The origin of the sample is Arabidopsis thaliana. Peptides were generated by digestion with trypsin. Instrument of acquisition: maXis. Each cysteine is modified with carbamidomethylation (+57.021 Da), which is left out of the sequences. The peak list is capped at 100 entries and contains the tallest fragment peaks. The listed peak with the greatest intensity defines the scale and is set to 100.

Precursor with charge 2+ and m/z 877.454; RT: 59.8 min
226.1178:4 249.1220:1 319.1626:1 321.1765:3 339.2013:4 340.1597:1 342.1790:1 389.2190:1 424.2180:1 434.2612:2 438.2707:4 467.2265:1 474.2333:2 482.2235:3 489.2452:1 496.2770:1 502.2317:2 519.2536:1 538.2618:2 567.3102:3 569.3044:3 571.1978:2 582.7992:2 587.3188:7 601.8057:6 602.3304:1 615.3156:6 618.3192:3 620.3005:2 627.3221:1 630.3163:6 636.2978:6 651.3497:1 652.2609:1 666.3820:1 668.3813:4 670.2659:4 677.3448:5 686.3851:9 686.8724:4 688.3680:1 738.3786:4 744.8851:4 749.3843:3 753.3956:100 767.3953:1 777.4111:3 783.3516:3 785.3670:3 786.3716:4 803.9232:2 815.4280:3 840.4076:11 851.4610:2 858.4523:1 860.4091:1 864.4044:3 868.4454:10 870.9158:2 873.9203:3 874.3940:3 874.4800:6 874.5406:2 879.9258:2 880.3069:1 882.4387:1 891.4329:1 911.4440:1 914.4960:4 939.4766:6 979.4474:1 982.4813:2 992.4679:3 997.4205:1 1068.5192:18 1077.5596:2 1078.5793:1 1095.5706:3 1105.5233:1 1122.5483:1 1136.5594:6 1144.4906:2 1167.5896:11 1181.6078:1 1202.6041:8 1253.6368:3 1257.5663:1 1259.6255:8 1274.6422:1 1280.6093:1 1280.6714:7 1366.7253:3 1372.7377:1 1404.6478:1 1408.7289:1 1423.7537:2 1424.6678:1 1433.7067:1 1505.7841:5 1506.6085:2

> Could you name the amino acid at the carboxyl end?
It is lysine (K).

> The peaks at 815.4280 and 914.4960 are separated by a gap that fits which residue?
It works out to 99.0680, which fits valine (V) (residue mass 99.0684).

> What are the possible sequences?
FTPQLVEVYNELSSK
Chance of being right: 99%
Other candidates: n/a

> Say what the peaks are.
y13^2 753.3956; y9 1068.5192; y10 1167.5896; y7 840.4076; parent-18^2 868.4454; b6 686.3851; y11 1280.6714; b5 587.3188; y8 939.4766; y6 677.3448; y13 1505.7841; y13-17^2 744.8851; internal PQL 339.2013; internal PQ 226.1178; b8 914.4960; b6-18 668.3813; internal PQLV 438.2707; b7 815.4280; internal PQLVE 567.3102; b5-18 569.3044; y3 321.1765; y14^2 803.9232; b9 1077.5596; b4 474.2333; y4 434.2612; y12 1408.7289; b2 249.1220; internal PQLVEV 666.3820
Looks chimeric with: AIFGSGSPFDPVVYDGK (2+, m/z 878.43): y3 319.1626; b4 389.2190; y4 482.2235; b7 620.3005; y7 777.4111; b10 979.4474; y10 1136.5594; b13 1274.6422; y12 1280.6093; y14 1424.6678